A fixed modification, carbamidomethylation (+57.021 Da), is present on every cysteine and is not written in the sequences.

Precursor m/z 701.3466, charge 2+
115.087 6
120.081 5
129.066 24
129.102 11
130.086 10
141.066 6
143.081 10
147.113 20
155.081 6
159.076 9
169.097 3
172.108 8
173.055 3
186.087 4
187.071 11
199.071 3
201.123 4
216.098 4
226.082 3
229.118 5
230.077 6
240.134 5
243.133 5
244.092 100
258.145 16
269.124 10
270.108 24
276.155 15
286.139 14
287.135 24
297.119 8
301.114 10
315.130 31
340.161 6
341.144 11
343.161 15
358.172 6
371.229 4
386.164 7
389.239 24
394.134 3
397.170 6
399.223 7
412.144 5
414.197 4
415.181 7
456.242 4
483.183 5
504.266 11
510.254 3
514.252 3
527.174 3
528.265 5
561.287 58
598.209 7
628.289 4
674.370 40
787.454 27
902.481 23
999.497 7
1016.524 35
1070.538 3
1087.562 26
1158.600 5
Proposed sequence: AGDAANDLLGDLEK, very high
PTMs: none
Formula: C58H96N16O24
Theoretical neutral mass: 1400.6783 Da
Mass error: +0.2 ppm
Neutral mass: 1400.679 Da
Fragment assignments:
- 244.092: b3
- 561.287: y5
- 674.370: y6
- 1016.524: y9
- 315.130: b4
- 787.454: y7
- 1087.562: y10
- 389.239: y3
- 129.066: b2
- 287.135: a4
- 902.481: y8
- 147.113: y1
- 258.145: y2-18
- 276.155: y2
- 343.161: NDL internal
- 286.139: LGD internal
- 187.071: DA internal
- 129.102: y1-18
- 504.266: y4
- 143.081: AA internal
- 130.086: y1-17
- 301.114: AND internal
- 159.076: DA-28 internal
- 297.119: b4-18
- 999.497: y9-17
- 386.164: b5
- 399.223: DLLG internal
- 415.181: GDLE internal
- 598.209: b7-17
- 230.077: ND internal
- 115.087: AA-28 internal
- 358.172: a5
- 1158.600: y11
- 243.133: LE internal
- 229.118: DL internal
- 483.183: b6-17
- 456.242: NDLL internal
- 414.197: ANDL internal
- 371.229: y3-18
- 216.098: a3
- 201.123: DL-28 internal
- 186.087: AN internal
- 1070.538: y10-17
- 226.082: b3-18
- 173.055: GD internal

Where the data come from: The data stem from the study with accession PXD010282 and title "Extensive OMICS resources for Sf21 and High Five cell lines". Species in the dataset: Spodoptera frugiperda and Trichoplusia ni. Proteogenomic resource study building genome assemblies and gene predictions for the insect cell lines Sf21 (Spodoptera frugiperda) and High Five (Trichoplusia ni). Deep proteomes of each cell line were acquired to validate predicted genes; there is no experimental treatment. The sample: strain: Sf21; material: cells; extract: tryptic peptides, high pH reversed-phase prefractionated; method: MaxQuant Andromeda peak list, HCD FTMS. Proteins were digested with trypsin. Fragment peaks have been charge-reduced to 1+ wherever their charge could be determined.